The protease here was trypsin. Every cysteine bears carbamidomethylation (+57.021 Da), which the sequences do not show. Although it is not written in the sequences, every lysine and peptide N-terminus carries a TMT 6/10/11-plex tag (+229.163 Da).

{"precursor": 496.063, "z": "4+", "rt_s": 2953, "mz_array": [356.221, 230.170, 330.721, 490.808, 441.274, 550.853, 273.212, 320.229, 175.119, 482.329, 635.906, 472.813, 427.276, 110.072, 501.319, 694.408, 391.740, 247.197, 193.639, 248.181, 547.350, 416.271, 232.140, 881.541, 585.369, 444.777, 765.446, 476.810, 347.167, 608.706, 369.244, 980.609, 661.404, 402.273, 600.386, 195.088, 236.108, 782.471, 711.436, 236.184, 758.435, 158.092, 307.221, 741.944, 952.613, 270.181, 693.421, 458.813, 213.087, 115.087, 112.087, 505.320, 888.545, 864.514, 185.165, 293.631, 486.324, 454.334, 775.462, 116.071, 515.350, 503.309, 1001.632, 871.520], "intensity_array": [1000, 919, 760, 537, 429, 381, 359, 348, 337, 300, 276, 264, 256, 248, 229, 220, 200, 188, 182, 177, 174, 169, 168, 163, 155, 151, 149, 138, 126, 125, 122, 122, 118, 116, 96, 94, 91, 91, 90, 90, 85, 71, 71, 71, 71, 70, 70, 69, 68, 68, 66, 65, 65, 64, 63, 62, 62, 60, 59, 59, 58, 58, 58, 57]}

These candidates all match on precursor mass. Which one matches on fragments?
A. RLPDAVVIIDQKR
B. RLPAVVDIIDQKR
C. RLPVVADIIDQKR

Selected: A, RLPDAVVIIDQKR.

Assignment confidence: 99%
Matched peaks: [(112.087, "immonium R-NH3"), (158.092, "y(1)-NH3"), (175.119, "y(1)"), (193.639, "b(1)(2+)"), (213.087, "PD internal"), (230.170, "tag ion"), (270.181, "AVV internal"), (330.721, "y(3)(2+)"), (356.221, "b(4)(2+)"), (391.740, "b(5)(2+)"), (441.274, "b(6)(2+)"), (444.777, "y(5)(2+)"), (482.329, "b(2)-NH3"), (486.324, "QK internal"), (490.808, "b(7)(2+)"), (501.319, "y(6)(2+)"), (515.350, "y(2)-NH3"), (547.350, "b(8)(2+)"), (550.853, "y(7)(2+)"), (600.386, "y(8)(2+)"), (635.906, "y(9)(2+)"), (661.404, "b(10)(2+)"), (693.421, "y(10)(2+)"), (694.408, "b(4)-NH3"), (711.436, "b(4)"), (741.944, "y(11)(2+)"), (758.435, "y(4)-NH3"), (765.446, "b(5)-NH3"), (775.462, "y(4)"), (782.471, "b(5)"), (864.514, "b(6)-NH3"), (871.520, "y(5)-NH3"), (881.541, "b(6)"), (888.545, "y(5)"), (952.613, "a(7)"), (980.609, "b(7)"), (1001.632, "y(6)")]